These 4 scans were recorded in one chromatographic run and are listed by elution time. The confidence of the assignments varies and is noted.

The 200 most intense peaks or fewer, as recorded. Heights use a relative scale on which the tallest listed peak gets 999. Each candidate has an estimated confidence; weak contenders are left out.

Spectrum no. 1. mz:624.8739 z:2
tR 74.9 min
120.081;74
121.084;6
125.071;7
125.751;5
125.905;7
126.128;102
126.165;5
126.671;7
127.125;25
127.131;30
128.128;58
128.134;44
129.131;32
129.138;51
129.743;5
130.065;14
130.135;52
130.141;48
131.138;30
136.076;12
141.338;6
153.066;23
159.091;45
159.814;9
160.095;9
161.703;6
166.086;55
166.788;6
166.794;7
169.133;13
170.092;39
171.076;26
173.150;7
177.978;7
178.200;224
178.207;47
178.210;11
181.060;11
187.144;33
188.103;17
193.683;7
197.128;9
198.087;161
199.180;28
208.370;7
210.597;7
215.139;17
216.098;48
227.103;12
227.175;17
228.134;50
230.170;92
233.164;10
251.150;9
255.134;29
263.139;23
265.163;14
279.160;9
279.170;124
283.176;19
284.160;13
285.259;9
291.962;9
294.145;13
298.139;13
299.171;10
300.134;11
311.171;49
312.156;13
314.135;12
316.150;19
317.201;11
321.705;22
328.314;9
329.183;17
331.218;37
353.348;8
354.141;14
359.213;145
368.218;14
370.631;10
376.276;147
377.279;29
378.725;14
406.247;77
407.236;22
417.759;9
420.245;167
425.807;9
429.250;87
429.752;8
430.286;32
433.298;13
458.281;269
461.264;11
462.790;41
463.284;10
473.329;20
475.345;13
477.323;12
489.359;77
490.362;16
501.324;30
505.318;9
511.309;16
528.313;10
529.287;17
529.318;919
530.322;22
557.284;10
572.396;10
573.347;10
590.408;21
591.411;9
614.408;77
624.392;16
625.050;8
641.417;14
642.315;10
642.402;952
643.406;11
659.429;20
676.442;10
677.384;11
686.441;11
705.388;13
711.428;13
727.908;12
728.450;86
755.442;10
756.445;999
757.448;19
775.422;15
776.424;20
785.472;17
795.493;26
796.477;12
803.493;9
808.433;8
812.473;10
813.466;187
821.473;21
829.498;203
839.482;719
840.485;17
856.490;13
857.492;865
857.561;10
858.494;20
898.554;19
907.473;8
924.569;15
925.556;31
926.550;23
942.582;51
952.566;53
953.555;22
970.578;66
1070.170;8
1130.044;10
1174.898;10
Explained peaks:
- 166.09: y(1)
- 279.17: y(2)
- 359.21: b(1)
- 458.28: b(2)
- 529.32: b(3)
- 642.40: b(4)
- 756.45: b(5)
- 857.49: b(6)
- 970.58: b(7)
- 511.31: b(3)-H2O
- 839.48: b(6)-H2O
- 952.57: b(7)-H2O
- 953.56: b(7)-NH3
- 331.22: a(1)
- 430.29: a(2)
- 501.32: a(3)
- 614.41: a(4)
- 728.45: a(5)
- 829.50: a(6)
- 942.58: a(7)
- 187.14: int(TI-CO)
- 188.10: int(NT-CO)
- 197.13: int(TI-H2O)
- 198.09: int(NT-H2O)
- 199.18: int(II-CO)
- 215.14: int(TI)
- 216.10: int(NT)
- 227.18: int(II)
- 228.13: int(LN)
- 299.17: int(ALN)
- 311.17: int(LNT-H2O)
- 329.18: int(LNT)
- 120.08: immonium F
- 230.17: cleaved tag
- 126.13: tag reporter
- 127.13: tag reporter
- 127.13: tag reporter
- 128.13: tag reporter
- 128.13: tag reporter
- 129.13: tag reporter
- 129.14: tag reporter
- 130.14: tag reporter
- 130.14: tag reporter
- 131.14: tag reporter
- 121.08: immonium F 13C
- 530.32: b(3) 13C
- 643.41: b(4) 13C
- 757.45: b(5) 13C
- 840.49: b(6)-H2O 13C
- 858.49: b(6) 13C
Possible peptides:
1. [TMT6plex]-EVALNTIIF	firm, 99%
Specificity: one end was not made by the enzyme

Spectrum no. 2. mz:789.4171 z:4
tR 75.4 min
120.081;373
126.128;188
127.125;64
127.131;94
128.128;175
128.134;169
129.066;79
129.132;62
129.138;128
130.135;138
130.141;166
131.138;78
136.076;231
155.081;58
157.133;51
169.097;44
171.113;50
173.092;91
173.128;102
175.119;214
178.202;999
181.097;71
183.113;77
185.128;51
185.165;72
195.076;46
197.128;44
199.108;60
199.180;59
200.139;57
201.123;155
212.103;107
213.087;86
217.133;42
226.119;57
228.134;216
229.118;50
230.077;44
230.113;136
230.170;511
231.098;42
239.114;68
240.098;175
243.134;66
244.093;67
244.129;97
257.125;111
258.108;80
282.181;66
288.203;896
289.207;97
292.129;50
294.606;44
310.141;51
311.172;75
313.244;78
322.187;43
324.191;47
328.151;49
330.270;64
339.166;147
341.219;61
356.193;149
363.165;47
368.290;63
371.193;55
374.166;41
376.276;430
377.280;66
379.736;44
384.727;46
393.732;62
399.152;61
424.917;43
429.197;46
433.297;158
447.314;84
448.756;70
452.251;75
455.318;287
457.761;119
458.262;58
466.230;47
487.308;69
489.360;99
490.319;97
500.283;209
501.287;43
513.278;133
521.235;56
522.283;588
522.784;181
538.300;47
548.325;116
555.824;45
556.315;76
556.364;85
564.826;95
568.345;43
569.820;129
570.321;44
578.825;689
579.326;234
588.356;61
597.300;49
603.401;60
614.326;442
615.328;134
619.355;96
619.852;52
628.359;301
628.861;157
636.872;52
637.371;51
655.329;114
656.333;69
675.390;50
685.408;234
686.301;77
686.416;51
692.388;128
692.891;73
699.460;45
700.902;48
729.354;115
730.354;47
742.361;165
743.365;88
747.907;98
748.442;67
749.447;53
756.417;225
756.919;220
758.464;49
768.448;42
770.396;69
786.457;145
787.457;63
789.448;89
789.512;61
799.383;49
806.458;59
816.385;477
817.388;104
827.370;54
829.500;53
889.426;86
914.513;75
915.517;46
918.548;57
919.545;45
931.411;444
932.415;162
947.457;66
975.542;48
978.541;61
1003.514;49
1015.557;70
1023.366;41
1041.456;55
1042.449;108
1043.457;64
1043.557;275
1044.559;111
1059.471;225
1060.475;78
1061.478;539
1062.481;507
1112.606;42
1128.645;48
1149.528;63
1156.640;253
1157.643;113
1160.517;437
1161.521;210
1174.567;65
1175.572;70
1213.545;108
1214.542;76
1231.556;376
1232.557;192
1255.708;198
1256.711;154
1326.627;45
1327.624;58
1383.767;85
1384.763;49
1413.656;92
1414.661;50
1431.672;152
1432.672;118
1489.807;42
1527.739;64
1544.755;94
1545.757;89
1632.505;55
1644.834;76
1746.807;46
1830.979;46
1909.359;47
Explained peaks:
- 175.12: y(1)
- 288.20: y(2)
- 500.28: y(4)
- 614.33: y(5)
- 729.35: y(6)
- 816.39: y(7)
- 931.41: y(8)
- 1059.47: y(9)
- 1160.52: y(10)
- 1231.56: y(11)
- 1431.67: y(13)
- 1544.76: y(14)
- 455.32: b(2)
- 556.36: b(3)
- 685.41: b(4)
- 786.46: b(5)
- 393.73: b(5)^2
- 914.51: b(6)
- 457.76: b(6)^2
- 1043.56: b(7)
- 522.28: b(7)^2
- 1156.64: b(8)
- 578.83: b(8)^2
- 1255.71: b(9)
- 628.36: b(9)^2
- 1383.77: b(10)
- 692.39: b(10)^2
- 756.42: b(11)^2
- 597.30: y(5)-NH3
- 1041.46: y(9)-H2O
- 1042.45: y(9)-NH3
- 521.24: y(9)-H2O^2
- 1213.55: y(11)-H2O
- 1326.63: y(12)-H2O
- 1327.62: y(12)-NH3
- 1413.66: y(13)-H2O
- 1527.74: y(14)-NH3
- 768.45: b(5)-H2O
- 384.73: b(5)-H2O^2
- 448.76: b(6)-H2O^2
- 513.28: b(7)-H2O^2
- 569.82: b(8)-H2O^2
- 619.36: b(9)-H2O^2
- 747.91: b(11)-NH3^2
- 330.27: a(1)
- 758.46: a(5)
- 1015.56: a(7)
- 1128.65: a(8)
- 155.08: int(AT-H2O)
- 157.13: int(LA-CO)
- 171.11: int(PT-CO)
- 173.09: int(AT)
- 173.13: int(LS-CO)
- 181.10: int(PT-H2O)
- 183.11: int(LS-H2O)
- 185.13: int(LA)
- 199.11: int(PT)
- 200.14: int(VQ-CO)
- 201.12: int(LS)
- 212.10: int(NP)
- 213.09: int(PD)
- 228.13: int(VQ)
- 229.12: int(DL)
- 230.08: int(DN)
- 230.11: int(TQ)
- 231.10: int(TE)
- 240.10: int(QE-H2O)
- 243.13: int(EL)
- 244.09: int(QD)
- 257.13: int(QQ)
- 258.11: int(QE)
- 310.14: int(PTE-H2O)
- 328.15: int(PTE)
- 341.22: int(LVQ)
- 356.19: int(VQQ)
- 371.19: int(QEL)
- 429.20: int(PTET)
- 686.30: int(PTETQE)
- 230.17: cleaved tag
- 126.13: tag reporter
- 127.13: tag reporter
- 127.13: tag reporter
- 128.13: tag reporter
- 128.13: tag reporter
- 129.13: tag reporter
- 129.14: tag reporter
- 130.14: tag reporter
- 130.14: tag reporter
- 131.14: tag reporter
- 289.21: y(2) 13C
- 458.26: b(6)^2 13C
- 501.29: y(4) 13C
- 522.78: b(7)^2 13C
- 570.32: b(8)-H2O^2 13C
- 579.33: b(8)^2 13C
- 615.33: y(5) 13C
- 619.85: b(9)-H2O^2 13C
- 628.86: b(9)^2 13C
- 686.42: b(4) 13C
- 692.89: b(10)^2 13C
- 730.35: y(6) 13C
- 756.92: b(11)^2 13C
- 787.46: b(5) 13C
- 817.39: y(7) 13C
- 915.52: b(6) 13C
- 932.42: y(8) 13C
- 1043.46: y(9)-NH3 13C
- 1044.56: b(7) 13C
- 1060.48: y(9) 13C
- 1157.64: b(8) 13C
- 1161.52: y(10) 13C
- 1214.54: y(11)-H2O 13C
- 1232.56: y(11) 13C
- 1256.71: b(9) 13C
- 1384.76: b(10) 13C
- 1414.66: y(13)-H2O 13C
- 1432.67: y(13) 13C
- 1545.76: y(14) 13C
Possible peptides:
1. K[TMT6plex]PTETQELVQQVLSLATQDSDNPDLR	firm, 99%

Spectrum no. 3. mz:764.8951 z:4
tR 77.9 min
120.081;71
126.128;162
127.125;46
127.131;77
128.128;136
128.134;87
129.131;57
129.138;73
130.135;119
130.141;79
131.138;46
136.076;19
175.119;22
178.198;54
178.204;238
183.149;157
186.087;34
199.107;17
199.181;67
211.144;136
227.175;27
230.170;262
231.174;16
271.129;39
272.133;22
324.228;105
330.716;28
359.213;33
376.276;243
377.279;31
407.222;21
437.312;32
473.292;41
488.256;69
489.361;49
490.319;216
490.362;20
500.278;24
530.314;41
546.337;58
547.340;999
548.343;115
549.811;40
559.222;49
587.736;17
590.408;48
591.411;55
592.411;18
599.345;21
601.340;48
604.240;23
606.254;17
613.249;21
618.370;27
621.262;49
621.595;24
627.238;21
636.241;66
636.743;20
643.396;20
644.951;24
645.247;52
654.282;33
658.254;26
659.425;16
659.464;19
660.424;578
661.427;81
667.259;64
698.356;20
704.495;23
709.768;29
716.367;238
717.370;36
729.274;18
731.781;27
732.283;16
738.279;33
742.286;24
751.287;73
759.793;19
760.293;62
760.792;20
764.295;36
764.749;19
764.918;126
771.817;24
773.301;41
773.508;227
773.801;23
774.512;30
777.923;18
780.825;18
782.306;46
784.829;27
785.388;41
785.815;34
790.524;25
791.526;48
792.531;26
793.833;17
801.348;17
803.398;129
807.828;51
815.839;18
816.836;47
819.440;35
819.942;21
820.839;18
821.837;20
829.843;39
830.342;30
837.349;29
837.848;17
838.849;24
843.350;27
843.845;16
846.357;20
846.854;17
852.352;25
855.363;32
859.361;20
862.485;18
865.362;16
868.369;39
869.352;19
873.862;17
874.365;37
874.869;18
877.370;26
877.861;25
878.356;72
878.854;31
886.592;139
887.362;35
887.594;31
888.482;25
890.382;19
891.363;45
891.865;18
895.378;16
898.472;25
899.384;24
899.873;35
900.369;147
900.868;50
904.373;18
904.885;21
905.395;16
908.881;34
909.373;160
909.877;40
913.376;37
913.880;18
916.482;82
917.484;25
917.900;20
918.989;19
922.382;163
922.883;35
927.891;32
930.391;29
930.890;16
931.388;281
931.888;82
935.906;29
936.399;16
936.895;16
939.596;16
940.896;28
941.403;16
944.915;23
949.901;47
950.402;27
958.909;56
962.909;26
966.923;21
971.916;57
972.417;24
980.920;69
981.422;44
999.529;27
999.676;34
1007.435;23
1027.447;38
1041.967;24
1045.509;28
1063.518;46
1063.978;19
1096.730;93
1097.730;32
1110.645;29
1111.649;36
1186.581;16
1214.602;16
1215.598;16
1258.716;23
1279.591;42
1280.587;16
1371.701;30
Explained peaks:
- 175.12: y(1)
- 801.35: y(8)
- 930.39: y(9)
- 1027.45: y(10)
- 359.21: b(1)
- 862.49: b(6)
- 500.28: b(7)^2
- 549.81: b(8)^2
- 599.35: b(9)^2
- 777.92: b(12)^2
- 272.13: y(2)-H2O
- 819.44: b(13)-H2O^2
- 120.08: immonium F
- 230.17: cleaved tag
- 126.13: tag reporter
- 127.13: tag reporter
- 127.13: tag reporter
- 128.13: tag reporter
- 128.13: tag reporter
- 129.13: tag reporter
- 129.14: tag reporter
- 130.14: tag reporter
- 130.14: tag reporter
- 131.14: tag reporter
- 231.17: cleaved tag 13C
- 819.94: b(13)-H2O^2 13C
- 931.39: y(9) 13C
Possible peptides:
1. [TMT6plex]-EVLSGFHVVLEDTLLFPEGGGQPDDR via the M+1 peak	speculative, 30%
2. another sequence or form	fair, 70%

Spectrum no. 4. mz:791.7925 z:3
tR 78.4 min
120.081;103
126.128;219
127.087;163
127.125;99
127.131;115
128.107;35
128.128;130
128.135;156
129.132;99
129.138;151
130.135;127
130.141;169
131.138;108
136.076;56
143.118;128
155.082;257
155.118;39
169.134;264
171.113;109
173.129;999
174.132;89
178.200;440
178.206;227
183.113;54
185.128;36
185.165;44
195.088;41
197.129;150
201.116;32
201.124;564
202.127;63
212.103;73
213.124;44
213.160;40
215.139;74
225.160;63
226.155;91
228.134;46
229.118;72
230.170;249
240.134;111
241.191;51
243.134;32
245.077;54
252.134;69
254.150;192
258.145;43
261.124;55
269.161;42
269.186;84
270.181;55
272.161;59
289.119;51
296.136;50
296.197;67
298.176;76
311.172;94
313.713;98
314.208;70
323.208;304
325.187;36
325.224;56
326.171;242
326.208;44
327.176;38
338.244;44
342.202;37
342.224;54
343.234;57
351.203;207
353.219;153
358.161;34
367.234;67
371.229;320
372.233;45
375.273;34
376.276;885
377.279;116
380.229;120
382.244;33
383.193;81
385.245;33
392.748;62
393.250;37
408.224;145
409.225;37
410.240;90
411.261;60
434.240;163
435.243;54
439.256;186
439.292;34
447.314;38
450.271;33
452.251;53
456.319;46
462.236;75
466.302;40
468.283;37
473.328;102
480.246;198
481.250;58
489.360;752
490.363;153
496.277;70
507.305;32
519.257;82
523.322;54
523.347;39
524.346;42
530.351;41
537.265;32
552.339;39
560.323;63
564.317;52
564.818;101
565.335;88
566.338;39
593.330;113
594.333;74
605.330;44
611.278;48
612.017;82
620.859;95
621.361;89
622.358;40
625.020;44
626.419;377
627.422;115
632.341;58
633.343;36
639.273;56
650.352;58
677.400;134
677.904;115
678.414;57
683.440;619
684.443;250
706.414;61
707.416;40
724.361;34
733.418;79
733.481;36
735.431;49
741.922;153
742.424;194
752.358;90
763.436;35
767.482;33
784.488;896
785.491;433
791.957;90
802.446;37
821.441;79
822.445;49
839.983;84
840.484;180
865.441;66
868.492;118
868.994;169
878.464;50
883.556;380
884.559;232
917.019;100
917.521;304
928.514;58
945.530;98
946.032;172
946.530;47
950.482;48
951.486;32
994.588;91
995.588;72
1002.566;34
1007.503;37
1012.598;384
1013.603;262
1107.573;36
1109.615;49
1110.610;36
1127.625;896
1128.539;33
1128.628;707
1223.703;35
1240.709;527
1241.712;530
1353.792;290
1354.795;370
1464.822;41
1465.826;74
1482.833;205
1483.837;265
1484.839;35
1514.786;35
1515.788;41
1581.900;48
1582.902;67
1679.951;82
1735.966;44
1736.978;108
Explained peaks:
- 376.28: y(1)
- 489.36: y(2)
- 626.42: y(3)
- 313.71: y(3)^2
- 683.44: y(4)
- 342.22: y(4)^2
- 784.49: y(5)
- 392.75: y(5)^2
- 883.56: y(6)
- 1012.60: y(7)
- 1127.63: y(8)
- 564.32: y(8)^2
- 1240.71: y(9)
- 620.86: y(9)^2
- 1353.79: y(10)
- 677.40: y(10)^2
- 1482.83: y(11)
- 741.92: y(11)^2
- 1581.90: y(12)
- 839.98: y(13)^2
- 1735.97: y(14)
- 868.49: y(14)^2
- 917.02: y(15)^2
- 945.53: y(16)^2
- 201.12: b(2)
- 314.21: b(3)
- 371.23: b(4)
- 994.59: y(7)-H2O
- 1109.62: y(8)-H2O
- 1464.82: y(11)-H2O
- 183.11: b(2)-H2O
- 296.20: b(3)-H2O
- 353.22: b(4)-H2O
- 466.30: b(5)-H2O
- 523.32: b(6)-H2O
- 1002.57: b(11)-H2O
- 173.13: a(2)
- 343.23: a(4)
- 127.09: int(GP-CO)
- 143.12: int(LG-CO)
- 155.08: int(GP)
- 169.13: int(PV-CO)
- 171.11: int(LG)
- 185.17: int(VL-CO)
- 195.09: int(GH)
- 197.13: int(PV)
- 212.10: int(GPG)
- 213.16: int(VL)
- 215.14: int(EL-CO)
- 228.13: int(GIG)
- 229.12: int(VE)
- 240.13: int(VTG-H2O)
- 243.13: int(EL)
- 245.08: int(DE)
- 252.13: int(PGP)
- 254.15: int(GPV)
- 258.15: int(VTG)
- 270.18: int(VLG)
- 296.14: int(TGH)
- 325.19: int(GIGP)
- 326.17: int(PVE)
- 342.20: int(VEL)
- 351.20: int(PGPV)
- 358.16: int(IDE)
- 383.19: int(GPVE)
- 439.26: int(PVEL)
- 480.25: int(PGPVE)
- 552.34: int(PVELI)
- 593.33: int(PGPVEL)
- 230.17: cleaved tag
- 126.13: tag reporter
- 127.13: tag reporter
- 127.13: tag reporter
- 128.13: tag reporter
- 128.14: tag reporter
- 129.13: tag reporter
- 129.14: tag reporter
- 130.14: tag reporter
- 130.14: tag reporter
- 131.14: tag reporter
- 174.13: a(2) 13C
- 202.13: b(2) 13C
- 327.18: int(PVE) 13C
- 372.23: b(4) 13C
- 377.28: y(1) 13C
- 393.25: y(5)^2 13C
- 481.25: int(PGPVE) 13C
- 490.36: y(2) 13C
- 594.33: int(PGPVEL) 13C
- 621.36: y(9)^2 13C
- 627.42: y(3) 13C
- 677.90: y(10)^2 13C
- 684.44: y(4) 13C
- 742.42: y(11)^2 13C
- 785.49: y(5) 13C
- 868.99: y(14)^2 13C
- 884.56: y(6) 13C
- 946.03: y(16)^2 13C
- 946.53: y(16)^2 13C2
- 995.59: y(7)-H2O 13C
- 1013.60: y(7) 13C
- 1110.61: y(8)-H2O 13C
- 1128.63: y(8) 13C
- 1241.71: y(9) 13C
- 1354.80: y(10) 13C
- 1483.84: y(11) 13C
- 1484.84: y(11) 13C2
- 1582.90: y(12) 13C
Possible peptides:
1. TVLGIGPGPVELIDEVTGHLK[TMT6plex]	firm, 99%

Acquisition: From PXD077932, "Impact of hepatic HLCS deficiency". The sample was taken from Mus musculus. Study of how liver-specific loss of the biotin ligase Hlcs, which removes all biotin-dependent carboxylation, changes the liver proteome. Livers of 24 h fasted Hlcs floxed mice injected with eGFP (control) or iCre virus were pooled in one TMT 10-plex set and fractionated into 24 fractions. Liver lysed in 8 M urea/TEAB, digested with LysC and trypsin, TMT 10-plex labelled, basic pH reverse-phase fractionation into 24 fractions, each run 2 h on Easy nLC 1200 with Orbitrap Fusion Lumos, HCD MS2. Conditions of this sample: run type: fraction series; material: liver; genotype: Hlcs floxed; time: 24 h fasted; tmt mix: eGFP-injected control and iCre-injected Hlcs liver knockout; fraction: 5. Proteins were digested with trypsin. Spectra were acquired by HCD fragmentation; the instrument was Orbitrap Fusion Lumos.